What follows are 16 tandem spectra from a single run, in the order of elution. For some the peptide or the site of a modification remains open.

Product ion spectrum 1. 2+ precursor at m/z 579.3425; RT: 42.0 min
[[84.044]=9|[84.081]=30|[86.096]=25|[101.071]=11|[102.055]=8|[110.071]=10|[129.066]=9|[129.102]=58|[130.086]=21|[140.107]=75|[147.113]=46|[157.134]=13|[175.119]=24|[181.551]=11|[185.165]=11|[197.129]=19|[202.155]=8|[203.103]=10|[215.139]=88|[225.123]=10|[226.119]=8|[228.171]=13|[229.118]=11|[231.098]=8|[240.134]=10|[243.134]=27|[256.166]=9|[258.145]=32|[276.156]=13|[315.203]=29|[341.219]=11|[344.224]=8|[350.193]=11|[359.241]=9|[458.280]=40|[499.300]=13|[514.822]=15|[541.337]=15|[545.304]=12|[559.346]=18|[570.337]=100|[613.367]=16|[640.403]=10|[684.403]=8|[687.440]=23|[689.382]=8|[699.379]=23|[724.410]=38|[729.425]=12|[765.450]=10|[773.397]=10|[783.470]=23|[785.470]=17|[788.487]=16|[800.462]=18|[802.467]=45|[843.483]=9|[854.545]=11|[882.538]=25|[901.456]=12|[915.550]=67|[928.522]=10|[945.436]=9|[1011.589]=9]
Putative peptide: EILDKK(+56.03)VEK - 90%
Matched intensity: 56%
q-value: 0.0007
Fragment matches: 570.337 = precursor-H2O++ | 215.139 = a2 | 915.550 = y7 | 129.102 = y1-H2O | 147.113 = y1 | 802.467 = y6 | 458.280 = y7++ | 258.145 = y2-H2O | 84.081 = imm(K-NH3) | 243.134 = b2 | 882.538 = b7 | 86.096 = imm(L/I) | 687.440 = y5 | 130.086 = y1-NH3 | 559.346 = y4 | 514.822 = y8++ | 541.337 = y4-H2O | 276.156 = y2 | 229.118 = internal-LD | 225.123 = b2-H2O | 765.450 = b6-H2O | 84.044 = imm(E-H2O) | 102.055 = a1 | 344.224 = y5++

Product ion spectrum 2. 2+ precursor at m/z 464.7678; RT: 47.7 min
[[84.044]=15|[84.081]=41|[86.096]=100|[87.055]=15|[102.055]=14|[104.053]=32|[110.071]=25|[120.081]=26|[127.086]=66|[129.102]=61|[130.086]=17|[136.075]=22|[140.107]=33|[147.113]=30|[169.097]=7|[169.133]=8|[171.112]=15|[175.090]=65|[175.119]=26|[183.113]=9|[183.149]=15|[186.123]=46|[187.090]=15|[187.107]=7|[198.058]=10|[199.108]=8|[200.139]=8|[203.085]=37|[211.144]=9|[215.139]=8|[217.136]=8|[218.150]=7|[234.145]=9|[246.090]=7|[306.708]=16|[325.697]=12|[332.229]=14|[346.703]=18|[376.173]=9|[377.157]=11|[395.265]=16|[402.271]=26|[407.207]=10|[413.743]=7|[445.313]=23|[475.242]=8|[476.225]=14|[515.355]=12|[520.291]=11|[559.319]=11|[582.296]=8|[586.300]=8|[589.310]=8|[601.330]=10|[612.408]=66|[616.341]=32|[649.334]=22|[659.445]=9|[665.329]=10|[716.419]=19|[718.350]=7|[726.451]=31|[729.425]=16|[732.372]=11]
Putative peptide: AMNPLK(+56.03)AK - 90%
Matched intensity: 45%
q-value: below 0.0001
Organism: Homo sapiens
Fragment matches: 86.096 = imm(L/I) | 612.408 = y5 | 175.090 = a2 | 129.102 = y1-H2O | 84.081 = imm(K-NH3) | 203.085 = b2 | 104.053 = imm(M) | 726.451 = y6 | 147.113 = y1 | 402.271 = y3 | 130.086 = y1-NH3 | 395.265 = internal-PLK(+56.03) | 306.708 = y5++ | 87.055 = imm(N) | 515.355 = y4 | 200.139 = y2-H2O | 218.150 = y2

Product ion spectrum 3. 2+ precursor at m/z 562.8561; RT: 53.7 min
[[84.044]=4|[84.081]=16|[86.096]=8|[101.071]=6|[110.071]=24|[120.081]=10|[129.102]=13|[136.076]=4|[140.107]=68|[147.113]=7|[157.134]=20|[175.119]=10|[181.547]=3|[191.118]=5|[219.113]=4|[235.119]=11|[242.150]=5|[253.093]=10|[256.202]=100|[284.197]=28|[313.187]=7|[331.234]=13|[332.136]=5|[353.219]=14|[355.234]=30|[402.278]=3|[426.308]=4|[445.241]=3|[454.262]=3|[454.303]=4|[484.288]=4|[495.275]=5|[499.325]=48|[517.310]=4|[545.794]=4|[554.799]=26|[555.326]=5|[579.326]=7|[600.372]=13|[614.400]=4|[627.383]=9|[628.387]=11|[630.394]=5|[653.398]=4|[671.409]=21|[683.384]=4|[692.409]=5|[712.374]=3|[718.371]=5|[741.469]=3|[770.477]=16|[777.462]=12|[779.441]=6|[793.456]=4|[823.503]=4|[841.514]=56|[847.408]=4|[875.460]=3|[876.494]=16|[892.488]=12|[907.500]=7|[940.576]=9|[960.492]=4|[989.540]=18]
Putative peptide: K(+56.03)VAVATPAK(+56.03)K - 90%
Matched intensity: 53%
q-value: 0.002
Organism: Homo sapiens
Fragment matches: 256.202 = a2 | 841.514 = y8 | 499.325 = y4 | 355.234 = b3 | 284.197 = b2 | 671.409 = y6 | 157.134 = a1 | 770.477 = y7 | 84.081 = imm(K-NH3) | 353.219 = b7-H2O++ | 600.372 = y5 | 331.234 = y2 | 129.102 = y1-H2O | 940.576 = y9 | 147.113 = y1 | 242.150 = internal-AVA | 426.308 = a4 | 823.503 = y8-H2O | 454.303 = b4 | 653.398 = y6-H2O

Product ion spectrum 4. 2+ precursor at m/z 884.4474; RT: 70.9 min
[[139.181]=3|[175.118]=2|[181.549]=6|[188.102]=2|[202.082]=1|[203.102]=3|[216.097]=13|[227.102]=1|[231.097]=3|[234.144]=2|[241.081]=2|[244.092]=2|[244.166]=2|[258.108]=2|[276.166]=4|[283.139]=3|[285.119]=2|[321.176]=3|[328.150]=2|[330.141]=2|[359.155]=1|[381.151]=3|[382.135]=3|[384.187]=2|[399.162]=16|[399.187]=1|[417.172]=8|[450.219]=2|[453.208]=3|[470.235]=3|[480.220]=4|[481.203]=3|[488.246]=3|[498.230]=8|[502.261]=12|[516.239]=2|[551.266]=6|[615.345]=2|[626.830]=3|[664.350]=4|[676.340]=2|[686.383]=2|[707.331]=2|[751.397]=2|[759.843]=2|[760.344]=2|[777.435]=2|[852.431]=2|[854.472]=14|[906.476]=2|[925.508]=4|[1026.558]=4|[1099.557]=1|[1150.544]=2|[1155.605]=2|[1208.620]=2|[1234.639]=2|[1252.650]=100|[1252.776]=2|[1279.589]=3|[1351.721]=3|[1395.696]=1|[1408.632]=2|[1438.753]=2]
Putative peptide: ETPSATKQATSISSETK picked at isotope +2 - 80%
Fragment matches: 551.266 = y5 | 664.350 = y6 | 203.102 = a2 | 231.097 = b2 | 1438.753 = y14 | 852.431 = y8 | 328.150 = b3

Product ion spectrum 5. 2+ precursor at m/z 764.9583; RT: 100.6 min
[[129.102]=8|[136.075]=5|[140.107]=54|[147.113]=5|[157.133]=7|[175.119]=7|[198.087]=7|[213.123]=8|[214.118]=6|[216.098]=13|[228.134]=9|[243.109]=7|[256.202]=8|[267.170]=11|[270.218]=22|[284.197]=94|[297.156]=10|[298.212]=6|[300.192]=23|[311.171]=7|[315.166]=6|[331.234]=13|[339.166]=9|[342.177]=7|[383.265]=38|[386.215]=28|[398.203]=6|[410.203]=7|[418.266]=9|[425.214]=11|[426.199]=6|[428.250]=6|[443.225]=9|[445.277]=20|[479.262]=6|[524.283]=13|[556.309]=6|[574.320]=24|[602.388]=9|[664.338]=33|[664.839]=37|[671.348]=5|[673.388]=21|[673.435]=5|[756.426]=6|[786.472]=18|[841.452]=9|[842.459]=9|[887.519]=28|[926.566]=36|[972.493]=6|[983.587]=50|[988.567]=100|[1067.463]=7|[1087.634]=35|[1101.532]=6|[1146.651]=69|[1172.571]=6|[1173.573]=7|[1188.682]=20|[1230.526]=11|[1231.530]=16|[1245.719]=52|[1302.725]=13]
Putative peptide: VK(+56.03)VYGPGVAK(+56.03)TGLK - 90%
Matched intensity: 37%
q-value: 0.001
Organism: Homo sapiens
Fragment matches: 284.197 = b2 | 1146.651 = y11 | 1245.719 = y12 | 983.587 = y10 | 383.265 = b3 | 926.566 = y9 | 300.192 = y3-NH3 | 267.170 = b2-NH3 | 602.388 = y5 | 228.134 = internal-GVA | 418.266 = y4 | 256.202 = a2 | 129.102 = y1-H2O | 311.171 = internal-GPGV | 147.113 = y1 | 136.075 = imm(Y)

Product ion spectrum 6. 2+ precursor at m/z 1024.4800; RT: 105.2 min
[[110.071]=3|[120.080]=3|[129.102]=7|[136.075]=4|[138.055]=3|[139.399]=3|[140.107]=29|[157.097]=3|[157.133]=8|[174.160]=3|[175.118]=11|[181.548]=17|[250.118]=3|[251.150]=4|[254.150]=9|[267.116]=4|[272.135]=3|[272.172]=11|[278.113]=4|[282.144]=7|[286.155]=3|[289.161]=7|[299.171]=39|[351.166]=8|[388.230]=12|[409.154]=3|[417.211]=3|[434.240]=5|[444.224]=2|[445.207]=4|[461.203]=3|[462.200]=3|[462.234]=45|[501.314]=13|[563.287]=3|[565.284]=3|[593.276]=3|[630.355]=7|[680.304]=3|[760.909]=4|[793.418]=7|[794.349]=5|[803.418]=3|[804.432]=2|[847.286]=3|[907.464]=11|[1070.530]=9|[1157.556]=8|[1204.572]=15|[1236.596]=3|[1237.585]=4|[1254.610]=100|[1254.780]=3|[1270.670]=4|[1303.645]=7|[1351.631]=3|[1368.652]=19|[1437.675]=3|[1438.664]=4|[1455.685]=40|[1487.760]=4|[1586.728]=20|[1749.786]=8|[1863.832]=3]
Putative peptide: K(+56.03)NYMSNPSYNYEIVNR - 90%
Matched intensity: 72%
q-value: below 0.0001
Organism: Homo sapiens
Fragment matches: 1254.610 = y10 | 462.234 = b3 | 1455.685 = y12 | 299.171 = b2 | 1586.728 = y13 | 1368.652 = y11 | 501.314 = y4 | 388.230 = y3 | 175.118 = y1 | 907.464 = y7 | 1070.530 = y8 | 157.133 = a1 | 1157.556 = y9 | 1749.786 = y14 | 282.144 = b2-NH3 | 630.355 = y5 | 289.161 = y2 | 793.418 = y6 | 434.240 = a3 | 794.349 = b6 | 445.207 = b3-NH3 | 136.075 = imm(Y) | 1237.585 = y10-NH3 | 278.113 = internal-NY | 1438.664 = y12-NH3 | 593.276 = b4 | 272.135 = y2-NH3 | 1351.631 = y11-NH3 | 250.118 = internal-NY-CO | 1236.596 = y10-H2O | 680.304 = b5 | 409.154 = internal-NYM | 462.200 = internal-NPSY | 1437.675 = y12-H2O | 1863.832 = y15 | 444.224 = b3-H2O

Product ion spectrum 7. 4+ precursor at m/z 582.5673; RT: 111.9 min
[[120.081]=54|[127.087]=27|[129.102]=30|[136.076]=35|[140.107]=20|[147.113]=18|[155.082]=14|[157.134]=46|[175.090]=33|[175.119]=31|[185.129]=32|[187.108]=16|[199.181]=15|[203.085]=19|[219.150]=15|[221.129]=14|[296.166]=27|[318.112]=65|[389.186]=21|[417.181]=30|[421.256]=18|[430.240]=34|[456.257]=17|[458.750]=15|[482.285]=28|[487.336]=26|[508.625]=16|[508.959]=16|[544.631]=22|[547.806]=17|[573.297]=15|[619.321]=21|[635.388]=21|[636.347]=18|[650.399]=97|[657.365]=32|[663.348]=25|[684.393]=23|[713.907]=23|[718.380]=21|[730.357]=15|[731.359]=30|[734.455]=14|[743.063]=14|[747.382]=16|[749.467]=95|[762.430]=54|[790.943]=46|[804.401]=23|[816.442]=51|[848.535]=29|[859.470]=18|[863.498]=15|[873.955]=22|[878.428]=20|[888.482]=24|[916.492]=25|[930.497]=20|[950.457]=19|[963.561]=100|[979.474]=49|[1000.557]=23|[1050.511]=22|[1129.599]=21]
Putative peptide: AIRDYQGPLK(+56.03)EHEVTIFVR - 90%
Matched intensity: 33%
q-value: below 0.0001
Organism: Homo sapiens
Fragment matches: 762.430 = y12++ | 120.081 = imm(F) | 790.943 = y13++ | 157.134 = a2 | 136.076 = imm(Y) | 657.365 = y10++ | 185.129 = b2 | 175.119 = y1 | 1000.557 = y8 | 804.401 = b7 | 713.907 = y11++ | 619.321 = b5 | 1129.599 = y9 | 635.388 = y5 | 718.380 = b18+++ | 421.256 = y3 | 456.257 = b4 | 508.959 = y12+++ iso1 | 508.625 = y12+++ | 747.382 = b6 | 730.357 = b6-NH3 | 863.498 = y7 | 734.455 = y6

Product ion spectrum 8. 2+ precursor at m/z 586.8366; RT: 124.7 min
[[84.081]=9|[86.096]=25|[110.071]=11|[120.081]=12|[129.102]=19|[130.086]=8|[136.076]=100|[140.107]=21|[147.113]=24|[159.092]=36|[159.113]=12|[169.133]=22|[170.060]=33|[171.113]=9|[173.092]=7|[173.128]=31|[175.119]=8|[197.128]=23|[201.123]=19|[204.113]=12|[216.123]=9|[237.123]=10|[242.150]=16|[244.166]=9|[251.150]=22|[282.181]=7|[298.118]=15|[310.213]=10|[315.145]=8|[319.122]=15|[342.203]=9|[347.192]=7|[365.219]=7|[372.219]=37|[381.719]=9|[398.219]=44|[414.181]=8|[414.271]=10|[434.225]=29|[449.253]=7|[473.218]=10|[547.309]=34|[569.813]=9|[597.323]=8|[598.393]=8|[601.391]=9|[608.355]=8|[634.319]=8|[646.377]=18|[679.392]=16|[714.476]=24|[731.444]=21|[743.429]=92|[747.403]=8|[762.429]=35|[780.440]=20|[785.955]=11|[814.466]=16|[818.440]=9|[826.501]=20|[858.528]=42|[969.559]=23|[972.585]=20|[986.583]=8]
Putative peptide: WQSLK(+56.03)DLVK - 40%
Fragment matches: 858.528 = y7 | 159.092 = imm(W) | 86.096 = imm(L/I) | 147.113 = y1 | 969.559 = y8-NH3 | 129.102 = y1-H2O | 298.118 = b2-NH3 | 84.081 = imm(K-NH3) | 315.145 = b2 | 130.086 = y1-NH3 | 986.583 = y8

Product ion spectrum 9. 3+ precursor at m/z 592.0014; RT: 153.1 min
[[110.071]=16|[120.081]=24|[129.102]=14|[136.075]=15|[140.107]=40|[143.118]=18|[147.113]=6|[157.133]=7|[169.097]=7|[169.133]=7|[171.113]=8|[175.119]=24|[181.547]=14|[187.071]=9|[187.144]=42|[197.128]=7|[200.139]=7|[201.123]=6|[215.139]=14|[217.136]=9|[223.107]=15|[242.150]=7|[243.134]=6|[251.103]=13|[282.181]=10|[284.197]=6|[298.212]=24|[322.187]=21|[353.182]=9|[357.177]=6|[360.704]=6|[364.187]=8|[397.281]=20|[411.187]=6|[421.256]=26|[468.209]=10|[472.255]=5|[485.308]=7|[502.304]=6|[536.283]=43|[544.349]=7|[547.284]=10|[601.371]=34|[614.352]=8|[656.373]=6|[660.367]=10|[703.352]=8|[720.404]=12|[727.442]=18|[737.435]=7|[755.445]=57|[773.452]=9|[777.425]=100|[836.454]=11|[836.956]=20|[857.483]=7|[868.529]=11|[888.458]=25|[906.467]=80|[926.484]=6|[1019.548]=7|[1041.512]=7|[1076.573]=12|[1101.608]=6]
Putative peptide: IK(+56.03)VFGPGIEGK(+56.03)DVFR - 85%
Matched intensity: 60%
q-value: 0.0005
Organism: Homo sapiens
Fragment matches: 777.425 = y6 | 906.467 = y7 | 755.445 = b7 | 536.283 = y4 | 601.371 = b5 | 421.256 = y3 | 888.458 = y7-H2O | 298.212 = b2 | 175.119 = y1 | 120.081 = imm(F) | 322.187 = y2 | 397.281 = b3 | 143.118 = internal-GI-CO | 215.139 = internal-IE-CO | 720.404 = y5 | 1076.573 = y9 | 868.529 = b8 | 187.071 = internal-EG | 171.113 = internal-GI | 242.150 = internal-GK(+56.03) | 737.435 = b7-H2O | 544.349 = b4 | 1019.548 = y8 | 360.704 = y5++ | 243.134 = internal-IE | 284.197 = internal-K(+56.03)V | 357.177 = internal-GK(+56.03)D

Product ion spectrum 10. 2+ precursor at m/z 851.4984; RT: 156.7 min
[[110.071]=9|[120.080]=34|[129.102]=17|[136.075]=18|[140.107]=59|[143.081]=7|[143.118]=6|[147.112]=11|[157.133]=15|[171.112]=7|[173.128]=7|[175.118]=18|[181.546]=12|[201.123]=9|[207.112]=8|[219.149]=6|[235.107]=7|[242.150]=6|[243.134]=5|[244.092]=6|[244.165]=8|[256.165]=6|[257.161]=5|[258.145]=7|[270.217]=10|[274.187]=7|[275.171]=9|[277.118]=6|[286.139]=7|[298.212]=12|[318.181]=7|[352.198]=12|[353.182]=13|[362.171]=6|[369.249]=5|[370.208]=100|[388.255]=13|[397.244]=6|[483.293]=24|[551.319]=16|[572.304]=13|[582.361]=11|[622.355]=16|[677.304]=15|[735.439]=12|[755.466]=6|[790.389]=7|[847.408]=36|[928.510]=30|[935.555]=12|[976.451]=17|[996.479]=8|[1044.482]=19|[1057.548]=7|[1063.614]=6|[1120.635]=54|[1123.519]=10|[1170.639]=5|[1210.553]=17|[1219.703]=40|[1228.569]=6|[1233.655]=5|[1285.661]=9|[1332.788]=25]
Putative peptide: NAK(+56.03)LVGQSIIAYLQK - 90%
Matched intensity: 53%
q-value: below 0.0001
Organism: Homo sapiens
Fragment matches: 370.208 = b3 | 1120.635 = y10 | 1219.703 = y11 | 1332.788 = y12 | 483.293 = b4 | 136.075 = imm(Y) | 129.102 = y1-H2O | 622.355 = y5 | 551.319 = y4 | 388.255 = y3 | 353.182 = b3-NH3 | 298.212 = internal-K(+56.03)L | 735.439 = y6 | 352.198 = b3-H2O | 935.555 = y8 | 147.112 = y1 | 582.361 = b5 | 270.217 = internal-K(+56.03)L-CO | 275.171 = y2 | 201.123 = internal-SI | 207.112 = internal-AY-CO | 173.128 = internal-SI-CO | 258.145 = y2-NH3 | 235.107 = internal-AY | 1063.614 = y9 | 242.150 = internal-LQ | 256.165 = internal-AK(+56.03) | 257.161 = y2-H2O | 369.249 = internal-AK(+56.03)L

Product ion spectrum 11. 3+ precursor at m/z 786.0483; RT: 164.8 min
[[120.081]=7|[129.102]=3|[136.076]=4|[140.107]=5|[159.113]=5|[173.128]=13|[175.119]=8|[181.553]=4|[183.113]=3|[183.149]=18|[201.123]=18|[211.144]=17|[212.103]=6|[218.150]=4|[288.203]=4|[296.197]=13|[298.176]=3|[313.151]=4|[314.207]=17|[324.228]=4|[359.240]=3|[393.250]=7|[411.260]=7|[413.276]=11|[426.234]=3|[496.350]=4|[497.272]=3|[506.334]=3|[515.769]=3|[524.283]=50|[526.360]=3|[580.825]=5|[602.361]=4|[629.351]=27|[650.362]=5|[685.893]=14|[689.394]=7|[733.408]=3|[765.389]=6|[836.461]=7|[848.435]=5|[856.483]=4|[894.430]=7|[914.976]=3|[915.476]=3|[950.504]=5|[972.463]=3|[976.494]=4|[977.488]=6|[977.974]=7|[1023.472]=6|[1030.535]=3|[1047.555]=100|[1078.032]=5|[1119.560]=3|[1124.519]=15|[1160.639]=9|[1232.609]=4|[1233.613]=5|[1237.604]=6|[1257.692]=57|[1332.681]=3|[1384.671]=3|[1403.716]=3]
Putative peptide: SVNESLN(+0.98)NLFITEEDYQALR - 35%; or SVNESLNN(+0.98)LFITEEDYQALR - 30%; or SVN(+0.98)ESLNNLFITEEDYQALR - 25%
The peaks do not settle the modification site.
Organism: Homo sapiens
Fragment matches for the first candidate: 1124.519 = y9 | 175.119 = y1 | 894.430 = y7 | 120.081 = imm(F) | 765.389 = y6 | 1023.472 = y8 | 1237.604 = y10 | 650.362 = y5 | 1233.613 = b11 iso1 | 159.113 = a2 | 1232.609 = b11 | 288.203 = y2 | 136.076 = imm(Y) | 972.463 = b9 | 1384.671 = y11 | 359.240 = y3

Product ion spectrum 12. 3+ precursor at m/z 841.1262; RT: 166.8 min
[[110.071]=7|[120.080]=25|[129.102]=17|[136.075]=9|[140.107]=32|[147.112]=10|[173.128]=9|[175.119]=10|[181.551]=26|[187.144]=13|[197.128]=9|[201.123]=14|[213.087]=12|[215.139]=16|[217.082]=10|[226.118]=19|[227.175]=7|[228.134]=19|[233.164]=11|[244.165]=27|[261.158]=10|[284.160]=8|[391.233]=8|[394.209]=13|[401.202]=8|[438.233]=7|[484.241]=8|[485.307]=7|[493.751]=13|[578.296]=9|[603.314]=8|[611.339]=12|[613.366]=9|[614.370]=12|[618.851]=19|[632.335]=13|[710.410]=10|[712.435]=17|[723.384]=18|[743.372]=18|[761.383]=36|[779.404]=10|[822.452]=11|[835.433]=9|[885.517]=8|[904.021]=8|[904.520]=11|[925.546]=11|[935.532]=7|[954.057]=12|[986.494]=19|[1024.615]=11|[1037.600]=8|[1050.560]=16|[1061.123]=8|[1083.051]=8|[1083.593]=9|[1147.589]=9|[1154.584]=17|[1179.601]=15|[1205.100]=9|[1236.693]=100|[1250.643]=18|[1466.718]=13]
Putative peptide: TPSFGISAPQVSIPDVNVNLK(+56.03)GPK - 40%
Fragment matches: 1236.693 = y11 | 761.383 = b8 | 244.165 = y2 | 120.080 = imm(F) | 986.494 = b10 | 618.851 = y11++ | 743.372 = b8-H2O | 129.102 = y1-H2O | 712.435 = y6 | 1154.584 = b12-H2O | 925.546 = y8 | 1024.615 = y9 | 147.112 = y1 | 284.160 = y3-NH3 | 603.314 = b6 | 485.307 = y4

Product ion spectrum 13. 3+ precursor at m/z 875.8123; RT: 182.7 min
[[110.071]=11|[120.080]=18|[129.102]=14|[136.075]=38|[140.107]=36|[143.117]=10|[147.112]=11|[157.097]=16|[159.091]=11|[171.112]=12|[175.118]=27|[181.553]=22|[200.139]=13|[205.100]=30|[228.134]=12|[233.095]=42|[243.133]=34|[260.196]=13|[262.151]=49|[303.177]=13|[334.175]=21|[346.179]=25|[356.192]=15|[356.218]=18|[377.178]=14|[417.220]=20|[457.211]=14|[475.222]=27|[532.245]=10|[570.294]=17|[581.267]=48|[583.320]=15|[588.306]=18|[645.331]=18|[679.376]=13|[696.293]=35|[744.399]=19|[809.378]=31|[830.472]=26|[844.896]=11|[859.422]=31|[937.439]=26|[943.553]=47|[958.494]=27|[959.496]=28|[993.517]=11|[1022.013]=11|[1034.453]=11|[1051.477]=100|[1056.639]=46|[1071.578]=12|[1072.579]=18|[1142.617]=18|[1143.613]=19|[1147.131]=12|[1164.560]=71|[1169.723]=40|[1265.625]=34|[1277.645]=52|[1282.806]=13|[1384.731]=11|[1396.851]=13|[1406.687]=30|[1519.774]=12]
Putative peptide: VAYVSFGPHAGK(+57.02)LVAIVDVIDQNR - 50%; or VAYVSFGPH(+57.02)AGKLVAIVDVIDQNR - 15%
The peaks do not settle the modification site.
Fragment matches for the first candidate: 136.075 = imm(Y) | 859.422 = y7 | 175.118 = y1 | 334.175 = b3 | 417.220 = y3 | 744.399 = y6 | 1143.613 = y10 iso1 | 645.331 = y5 | 1142.617 = y10 | 120.080 = imm(F) | 171.112 = b2 | 1071.578 = y9 | 110.071 = imm(H) | 1384.731 = b13 | 143.117 = a2 | 532.245 = y4

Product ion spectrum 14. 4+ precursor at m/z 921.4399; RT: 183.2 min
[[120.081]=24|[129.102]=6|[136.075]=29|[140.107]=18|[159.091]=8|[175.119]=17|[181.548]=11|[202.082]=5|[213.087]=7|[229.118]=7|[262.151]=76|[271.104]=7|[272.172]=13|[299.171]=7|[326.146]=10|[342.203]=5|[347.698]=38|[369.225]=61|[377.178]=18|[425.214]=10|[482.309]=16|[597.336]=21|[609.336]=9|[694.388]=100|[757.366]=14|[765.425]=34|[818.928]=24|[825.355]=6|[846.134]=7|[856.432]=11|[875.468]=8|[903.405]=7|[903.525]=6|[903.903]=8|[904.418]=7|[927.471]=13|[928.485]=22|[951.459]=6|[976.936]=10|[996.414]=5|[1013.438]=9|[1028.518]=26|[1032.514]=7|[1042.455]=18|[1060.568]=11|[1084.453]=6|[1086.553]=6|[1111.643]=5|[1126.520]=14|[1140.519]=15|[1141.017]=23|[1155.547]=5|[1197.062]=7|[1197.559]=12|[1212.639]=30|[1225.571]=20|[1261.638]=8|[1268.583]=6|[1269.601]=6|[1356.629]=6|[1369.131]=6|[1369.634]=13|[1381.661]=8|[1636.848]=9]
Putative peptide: QALQRVYGC(+57.02)SFLPVGETTQC(+57.02)PSYAREGPC(+57.02)PPR picked at isotope +1 - 55%
Fragment matches: 369.225 = y3 | 136.075 = imm(Y) | 120.081 = imm(F) | 597.336 = b5 | 175.119 = y1 | 1369.634 = y12-NH3 | 272.172 = y2 | 1197.559 = b21++ iso1 | 299.171 = b5++ | 1197.062 = b21++ | 951.459 = y8-NH3

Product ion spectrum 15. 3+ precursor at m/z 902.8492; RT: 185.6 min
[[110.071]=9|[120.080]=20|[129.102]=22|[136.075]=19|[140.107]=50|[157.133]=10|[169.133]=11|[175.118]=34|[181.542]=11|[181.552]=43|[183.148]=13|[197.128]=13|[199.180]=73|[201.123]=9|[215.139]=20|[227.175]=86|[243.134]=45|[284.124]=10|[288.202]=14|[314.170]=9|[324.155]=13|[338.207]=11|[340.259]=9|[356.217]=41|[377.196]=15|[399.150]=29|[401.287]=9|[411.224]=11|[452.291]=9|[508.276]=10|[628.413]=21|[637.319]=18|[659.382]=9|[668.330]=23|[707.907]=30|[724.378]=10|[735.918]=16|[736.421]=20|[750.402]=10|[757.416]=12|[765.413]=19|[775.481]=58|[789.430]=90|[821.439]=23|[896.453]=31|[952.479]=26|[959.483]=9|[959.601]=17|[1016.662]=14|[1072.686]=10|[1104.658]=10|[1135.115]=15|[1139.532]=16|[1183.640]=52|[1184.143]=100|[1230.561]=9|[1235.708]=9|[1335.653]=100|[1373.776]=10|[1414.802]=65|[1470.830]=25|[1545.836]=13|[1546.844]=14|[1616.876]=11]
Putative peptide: IILPPEK(+56.03)ELAMPGEDLKFNLILR picked at isotope +1 - 50%; or IILPPEKELAMPGEDLK(+56.03)FNLILR picked at isotope +1 - 25%
The peaks do not settle the modification site.
Fragment matches for the first candidate: 1184.143 = y20++ iso1 | 789.430 = y20+++ | 227.175 = b2 | 199.180 = a2 | 1414.802 = y12 | 775.481 = y6 | 1183.640 = y20++ | 175.118 = y1 | 707.907 = y12++ | 399.150 = internal-PGED | 628.413 = y5 | 120.080 = imm(F) | 637.319 = internal-PPEK(+56.03)E | 1135.115 = y19++ | 1546.844 = y13 iso1 | 288.202 = y2 | 1016.662 = y8 | 324.155 = internal-PPE | 1545.836 = y13 | 1616.876 = y14 | 411.224 = internal-PEK(+56.03) | 284.124 = internal-PGE | 750.402 = internal-PPEK(+56.03)EL | 508.276 = internal-PPEK(+56.03) | 314.170 = internal-ELA | 340.259 = b3 | 659.382 = y11++ | 452.291 = y7++ | 401.287 = y3

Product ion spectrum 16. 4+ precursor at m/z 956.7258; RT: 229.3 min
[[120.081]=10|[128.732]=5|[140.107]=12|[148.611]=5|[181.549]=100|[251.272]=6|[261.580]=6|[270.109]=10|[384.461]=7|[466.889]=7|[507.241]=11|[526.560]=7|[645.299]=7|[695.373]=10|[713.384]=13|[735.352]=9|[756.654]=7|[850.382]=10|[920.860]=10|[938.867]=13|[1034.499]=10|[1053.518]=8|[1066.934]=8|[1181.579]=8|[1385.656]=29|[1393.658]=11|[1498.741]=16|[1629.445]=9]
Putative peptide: TGPAATTLPDGAAAESLVESSEVAVIGFFK(+56.03)DVESDSAK picked at isotope +1 - 40%
Fragment matches: 1385.656 = y12 | 1498.741 = y13 | 713.384 = b8 | 507.241 = y5 | 1393.658 = b16-H2O | 850.382 = y8 | 1034.499 = y9 | 270.109 = internal-PDG | 120.081 = imm(F) | 695.373 = b8-H2O | 735.352 = y7 | 1181.579 = y10 | 1053.518 = b12

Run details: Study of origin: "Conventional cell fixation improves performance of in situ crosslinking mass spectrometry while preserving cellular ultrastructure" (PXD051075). Species listed for the study: Escherichia coli and Homo sapiens. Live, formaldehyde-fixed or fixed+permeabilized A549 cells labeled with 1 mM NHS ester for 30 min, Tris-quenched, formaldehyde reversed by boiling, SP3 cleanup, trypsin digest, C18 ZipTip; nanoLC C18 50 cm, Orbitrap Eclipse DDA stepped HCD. Sample conditions: strain: A549; material: cells; treatment: 4% formaldehyde fixation; dose: 1 mM labeling reagent; time: 30 min labeling; medium: Ham's F-12K with 10% FBS. Digestion of the proteins employed trypsin. Measured on Orbitrap Eclipse (HCD).